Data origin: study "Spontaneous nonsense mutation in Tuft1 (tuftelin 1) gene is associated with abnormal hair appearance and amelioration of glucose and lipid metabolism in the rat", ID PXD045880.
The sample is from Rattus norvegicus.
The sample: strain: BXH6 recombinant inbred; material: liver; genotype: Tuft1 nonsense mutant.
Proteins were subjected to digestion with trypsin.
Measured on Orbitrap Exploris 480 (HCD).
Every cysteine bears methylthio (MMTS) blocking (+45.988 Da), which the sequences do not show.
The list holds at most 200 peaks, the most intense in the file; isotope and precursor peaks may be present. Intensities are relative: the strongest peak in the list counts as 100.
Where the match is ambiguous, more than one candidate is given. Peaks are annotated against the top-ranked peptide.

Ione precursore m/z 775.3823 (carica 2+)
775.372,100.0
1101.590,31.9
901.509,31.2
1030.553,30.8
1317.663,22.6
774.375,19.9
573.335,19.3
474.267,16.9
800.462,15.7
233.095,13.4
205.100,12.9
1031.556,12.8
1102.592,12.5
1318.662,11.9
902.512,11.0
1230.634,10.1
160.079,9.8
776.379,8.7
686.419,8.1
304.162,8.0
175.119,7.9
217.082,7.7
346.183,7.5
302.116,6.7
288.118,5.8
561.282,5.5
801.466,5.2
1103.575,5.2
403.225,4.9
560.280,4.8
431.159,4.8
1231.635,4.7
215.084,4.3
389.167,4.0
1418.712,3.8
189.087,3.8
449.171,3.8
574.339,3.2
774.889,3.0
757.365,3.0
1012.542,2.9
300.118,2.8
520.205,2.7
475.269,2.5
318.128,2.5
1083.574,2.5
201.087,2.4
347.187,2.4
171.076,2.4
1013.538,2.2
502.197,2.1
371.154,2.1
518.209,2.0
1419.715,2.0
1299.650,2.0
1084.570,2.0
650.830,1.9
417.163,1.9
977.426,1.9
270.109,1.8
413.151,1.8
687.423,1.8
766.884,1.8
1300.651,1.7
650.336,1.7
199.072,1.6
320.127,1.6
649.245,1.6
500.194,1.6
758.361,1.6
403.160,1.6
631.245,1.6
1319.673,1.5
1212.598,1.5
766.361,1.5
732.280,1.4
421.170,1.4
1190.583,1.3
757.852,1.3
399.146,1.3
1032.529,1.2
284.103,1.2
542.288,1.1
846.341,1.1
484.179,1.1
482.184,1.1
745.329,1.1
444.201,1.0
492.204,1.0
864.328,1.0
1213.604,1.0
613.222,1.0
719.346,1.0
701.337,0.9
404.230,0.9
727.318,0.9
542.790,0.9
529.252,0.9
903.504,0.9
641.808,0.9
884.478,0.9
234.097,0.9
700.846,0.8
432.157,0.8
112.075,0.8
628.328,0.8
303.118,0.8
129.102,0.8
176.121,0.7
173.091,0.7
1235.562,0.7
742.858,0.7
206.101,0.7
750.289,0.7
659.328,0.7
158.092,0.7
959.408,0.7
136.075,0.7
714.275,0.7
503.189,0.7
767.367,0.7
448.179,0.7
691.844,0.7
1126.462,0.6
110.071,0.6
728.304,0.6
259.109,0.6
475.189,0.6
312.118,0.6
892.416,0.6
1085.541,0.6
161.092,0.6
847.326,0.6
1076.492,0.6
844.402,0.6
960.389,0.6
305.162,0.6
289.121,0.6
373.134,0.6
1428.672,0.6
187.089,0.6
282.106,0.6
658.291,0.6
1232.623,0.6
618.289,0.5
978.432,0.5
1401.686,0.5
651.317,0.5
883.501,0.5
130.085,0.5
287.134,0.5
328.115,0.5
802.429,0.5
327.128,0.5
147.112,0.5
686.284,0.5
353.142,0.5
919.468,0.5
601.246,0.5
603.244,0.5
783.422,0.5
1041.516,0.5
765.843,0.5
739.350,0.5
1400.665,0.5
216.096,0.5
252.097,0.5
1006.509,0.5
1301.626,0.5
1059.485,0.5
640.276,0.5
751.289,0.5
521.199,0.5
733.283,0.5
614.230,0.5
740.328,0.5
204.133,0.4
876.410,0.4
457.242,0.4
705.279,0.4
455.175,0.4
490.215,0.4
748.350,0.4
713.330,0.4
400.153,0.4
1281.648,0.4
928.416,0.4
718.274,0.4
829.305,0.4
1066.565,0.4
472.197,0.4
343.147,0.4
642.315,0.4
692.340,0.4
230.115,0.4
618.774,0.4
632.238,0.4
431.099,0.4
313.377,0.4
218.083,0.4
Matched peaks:
175.119	y1
304.162	y2
403.225	y3
474.267	y4
573.335	y5
686.419	y6
800.462	y7
901.509	y8
1030.553	y9
1101.590	y10
1230.634	y11
1317.663	y12
1418.712	y13
233.095	b2
320.127	b3
449.171	b4
520.205	b5
649.245	b6
750.289	b7
977.426	b9
1076.492	b10
158.092	y1-NH3
287.134	y2-NH3
457.242	y4-NH3
883.501	y8-H2O
884.478	y8-NH3
1012.542	y9-H2O
1083.574	y10-H2O
542.288	y10-H2O++
1299.650	y12-H2O
650.336	y12-H2O++
1401.686	y13-NH3
215.084	b2-H2O
302.116	b3-H2O
431.159	b4-H2O
502.197	b5-H2O
631.245	b6-H2O
732.280	b7-H2O
959.408	b9-H2O
960.389	b9-NH3
205.100	a2
161.092	TS-CO internal
171.076	TS-H2O internal
173.091	EA-CO internal
189.087	TS internal
199.072	SE-H2O internal
201.087	EA internal
216.096	TN internal
217.082	SE internal
270.109	SEA-H2O internal
288.118	SEA internal
300.118	TSE-H2O internal
318.128	TSE internal
389.167	TSEA internal
417.163	SEAE internal
176.121	y1 M+1
218.083	SE internal M+1
234.097	b2 M+1
289.121	SEA internal M+1
303.118	b3-H2O M+1
404.230	y3 M+1
475.269	y4 M+1
542.790	y10-H2O++ M+1
574.339	y5 M+1
687.423	y6 M+1
733.283	b7-H2O M+1
751.289	b7 M+1
801.466	y7 M+1
902.512	y8 M+1
978.432	b9 M+1
1013.538	y9-H2O M+1
1031.556	y9 M+1
1084.570	y10-H2O M+1
1102.592	y10 M+1
1231.635	y11 M+1
1300.651	y12-H2O M+1
1318.662	y12 M+1
1319.673	y12 M+2
1419.715	y13 M+1
Sequence: MTSEAETNIVAVER
Probability: 0.99
Modifications: none
Molecular formula: C63H108N18O25S
Calculated mass: 1548.7454 Da
Bonds covered: 13 of 13
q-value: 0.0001